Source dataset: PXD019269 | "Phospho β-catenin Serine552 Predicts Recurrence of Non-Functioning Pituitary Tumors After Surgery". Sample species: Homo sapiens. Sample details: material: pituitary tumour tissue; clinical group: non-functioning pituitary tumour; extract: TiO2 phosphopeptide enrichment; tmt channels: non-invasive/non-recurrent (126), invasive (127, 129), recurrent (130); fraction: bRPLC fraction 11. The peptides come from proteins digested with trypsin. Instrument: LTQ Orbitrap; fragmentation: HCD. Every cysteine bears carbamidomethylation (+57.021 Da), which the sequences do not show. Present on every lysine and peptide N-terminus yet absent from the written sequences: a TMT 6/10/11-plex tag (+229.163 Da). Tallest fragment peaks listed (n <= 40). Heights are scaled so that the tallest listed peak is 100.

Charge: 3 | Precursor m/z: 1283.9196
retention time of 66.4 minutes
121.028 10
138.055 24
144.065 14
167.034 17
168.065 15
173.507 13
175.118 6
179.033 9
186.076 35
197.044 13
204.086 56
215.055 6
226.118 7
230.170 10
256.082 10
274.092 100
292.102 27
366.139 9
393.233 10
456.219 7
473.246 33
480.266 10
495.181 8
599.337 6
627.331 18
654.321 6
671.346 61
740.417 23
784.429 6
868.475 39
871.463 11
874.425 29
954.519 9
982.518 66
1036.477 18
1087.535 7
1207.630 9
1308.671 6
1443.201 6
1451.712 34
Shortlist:
- YSFLQNPQTSLCFSESIPTPSNR, carrying O-linked sugar of composition HexNAc1Hex1NeuAc2 (+947.323 Da) at an undetermined site: strong, 90%
Precursor neutral mass: 3848.737 Da
Peak annotations: oxonium HexNAc fragment = 138.055, oxonium HexNAc fragment = 144.065, oxonium HexNAc-2H2O = 168.065, y1 = 175.118, oxonium HexNAc-H2O = 186.076, oxonium HexNAc = 204.086, int PQ = 226.118, intact tag = 230.170, oxonium NeuAc-H2O = 274.092, oxonium NeuAc = 292.102, oxonium HexHexNAc = 366.139, b1 = 393.233, y4-NH3 = 456.219, y4 = 473.246, b2 = 480.266, a3 = 599.337, b3 = 627.331, y6-NH3 = 654.321, y6 = 671.346, b4 = 740.417, y7 = 784.429, b5 = 868.475, y8 = 871.463, a6 = 954.519, b6 = 982.518, y10 = 1087.535, b8 = 1207.630, b9 = 1308.671, Y0(2+) = 1451.712